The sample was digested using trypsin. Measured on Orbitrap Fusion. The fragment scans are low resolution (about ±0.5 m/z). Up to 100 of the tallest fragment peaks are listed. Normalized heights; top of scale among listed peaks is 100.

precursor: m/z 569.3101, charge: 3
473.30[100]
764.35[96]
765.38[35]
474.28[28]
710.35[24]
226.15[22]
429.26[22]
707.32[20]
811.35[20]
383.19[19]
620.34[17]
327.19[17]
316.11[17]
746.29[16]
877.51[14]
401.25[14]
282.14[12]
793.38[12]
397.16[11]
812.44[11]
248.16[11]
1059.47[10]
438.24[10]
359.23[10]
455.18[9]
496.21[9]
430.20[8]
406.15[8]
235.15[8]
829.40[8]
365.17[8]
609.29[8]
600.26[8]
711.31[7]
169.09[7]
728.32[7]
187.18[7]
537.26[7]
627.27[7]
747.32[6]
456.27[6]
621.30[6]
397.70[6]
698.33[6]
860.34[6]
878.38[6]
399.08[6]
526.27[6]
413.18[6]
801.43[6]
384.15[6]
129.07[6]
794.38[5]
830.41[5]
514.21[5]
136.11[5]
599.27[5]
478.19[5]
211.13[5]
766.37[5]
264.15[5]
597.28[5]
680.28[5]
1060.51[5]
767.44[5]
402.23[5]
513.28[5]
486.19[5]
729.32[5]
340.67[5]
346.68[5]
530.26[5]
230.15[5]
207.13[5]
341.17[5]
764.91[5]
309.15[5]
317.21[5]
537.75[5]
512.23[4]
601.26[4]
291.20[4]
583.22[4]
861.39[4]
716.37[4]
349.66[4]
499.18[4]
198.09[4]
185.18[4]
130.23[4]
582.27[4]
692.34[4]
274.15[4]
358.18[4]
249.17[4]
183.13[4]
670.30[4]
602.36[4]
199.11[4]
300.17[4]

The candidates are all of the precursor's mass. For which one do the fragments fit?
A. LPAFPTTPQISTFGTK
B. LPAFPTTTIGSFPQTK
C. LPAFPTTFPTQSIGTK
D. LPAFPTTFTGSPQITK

Answer: B, LPAFPTTTIGSFPQTK. Series b and y, matched ions: 8 for A, 14 for B, 8 for C and 7 for D.

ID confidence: 99%
Matched peaks: 473.30 is y4, 764.35 is y7, 474.28 is y4 M+1, 710.35 is b7-H2O, 429.26 is b4, 707.32 is y6, 383.19 is y7++, 620.34 is y5, 746.29 is y7-H2O, 877.51 is y8, 401.25 is a4, 282.14 is b3, 248.16 is y2, 359.23 is y3-NH3, 455.18 is y4-H2O, 430.20 is b4 M+1, 829.40 is b8, 711.31 is b7-H2O M+1, 728.32 is b7, 627.27 is b6, 747.32 is y7-H2O M+1, 621.30 is y5 M+1, 878.38 is y8 M+1, 526.27 is b5, 129.07 is y1-H2O, 830.41 is b8 M+1, 211.13 is b2, 230.15 is y2-H2O, 358.18 is y3-H2O, 183.13 is a2